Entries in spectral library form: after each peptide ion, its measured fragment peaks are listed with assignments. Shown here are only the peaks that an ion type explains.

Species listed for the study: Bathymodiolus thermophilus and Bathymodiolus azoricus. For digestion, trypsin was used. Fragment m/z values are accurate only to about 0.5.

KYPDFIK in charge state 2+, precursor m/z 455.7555
MZ=147.2 height=4 ann=y1+
MZ=275.2 height=9 ann=b2-NH3+
MZ=292.4 height=17 ann=b2+
MZ=407.4 height=30 ann=y3+
MZ=487.4 height=5 ann=b4-NH3+
MZ=619.4 height=100 ann=y5+
MZ=620.4 height=38 ann=y5+ M+1
MZ=633.4 height=4 ann=b5-H2O+
MZ=651.4 height=7 ann=b5+
MZ=764.5 height=17 ann=b6+
MZ=782.5 height=56 ann=y6+
MZ=783.6 height=25 ann=y6+ M+1
Probability correct: 98%